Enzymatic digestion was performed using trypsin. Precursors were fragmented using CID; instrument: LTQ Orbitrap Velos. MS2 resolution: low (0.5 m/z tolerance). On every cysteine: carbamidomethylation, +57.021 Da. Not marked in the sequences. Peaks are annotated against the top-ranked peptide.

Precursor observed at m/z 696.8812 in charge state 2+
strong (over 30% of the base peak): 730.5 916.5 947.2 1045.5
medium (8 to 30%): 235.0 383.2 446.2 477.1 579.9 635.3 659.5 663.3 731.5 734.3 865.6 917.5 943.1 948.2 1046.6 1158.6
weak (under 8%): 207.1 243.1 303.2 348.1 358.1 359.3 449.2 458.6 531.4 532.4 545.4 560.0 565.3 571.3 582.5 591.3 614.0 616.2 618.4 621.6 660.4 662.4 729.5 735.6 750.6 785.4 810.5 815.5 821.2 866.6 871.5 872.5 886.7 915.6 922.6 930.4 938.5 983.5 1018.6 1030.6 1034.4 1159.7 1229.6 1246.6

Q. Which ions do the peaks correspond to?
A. 207.1 is a2, 235.0 is b2, 348.1 is b3, 359.3 is y3, 446.2 is y4, 449.2 is a4, 477.1 is b4, 545.4 is y5, 579.9 is y10++, 635.3 is a5, 659.5 is y6, 660.4 is y6 isotope, 663.3 is b5, 730.5 is y7, 731.5 is y7 isotope, 734.3 is b6, 916.5 is y8, 917.5 is y8 isotope, 930.4 is b8-NH3, 947.2 is b8, 948.2 is b8 isotope, 1034.4 is b9, 1045.5 is y9, 1046.6 is y9 isotope, 1158.6 is y10, 1159.7 is y10 isotope, 1246.6 is b11

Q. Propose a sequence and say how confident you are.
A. YALEWANVSLVK [0.99]

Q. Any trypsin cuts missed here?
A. There are none.

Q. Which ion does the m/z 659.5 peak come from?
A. It is y6 at m/z 659.5: the last 6 residues (NVSLVK), charge 1+.